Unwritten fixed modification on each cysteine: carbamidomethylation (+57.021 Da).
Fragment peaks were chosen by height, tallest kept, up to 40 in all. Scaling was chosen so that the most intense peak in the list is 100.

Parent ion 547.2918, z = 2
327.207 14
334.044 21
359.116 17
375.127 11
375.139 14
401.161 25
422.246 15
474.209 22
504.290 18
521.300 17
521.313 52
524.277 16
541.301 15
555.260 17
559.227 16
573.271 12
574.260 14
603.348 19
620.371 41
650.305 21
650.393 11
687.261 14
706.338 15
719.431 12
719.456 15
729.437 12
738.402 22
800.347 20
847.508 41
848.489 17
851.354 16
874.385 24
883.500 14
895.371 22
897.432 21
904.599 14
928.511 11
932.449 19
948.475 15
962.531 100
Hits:
* MDQVVVFQK - 0.99
Modified residues: none
Theoretical neutral mass: 1092.5638 Da
Precursor error: +4.8 ppm
Explained intensity: 46%
Bonds covered: 6 of 8
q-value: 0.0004
Neutral mass: 1092.569 Da
Order not shown by the fragments: F7-K9
Annotated peaks: int(QVV) = 327.207, b3 = 375.139, y3 = 422.246, b4 = 474.209, y4-NH3 = 504.290, y4 = 521.313, b5-H2O = 555.260, b5 = 573.271, y5-NH3 = 603.348, y5 = 620.371, y6 = 719.456, y7 = 847.508, y8 = 962.531

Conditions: The study asks how the small protein TsrA represses the type III secretion system 2 regulator VtrB in Vibrio parahaemolyticus. His-tagged TsrA on Ni-NTA beads was incubated with bacterial lysate, and a co-purifying band of about 17 kDa was cut from an SDS-PAGE gel and identified by LC-MS/MS. Sample conditions: organism: Vibrio parahaemolyticus; strain: RIMD2210633. The sample was digested using trypsin.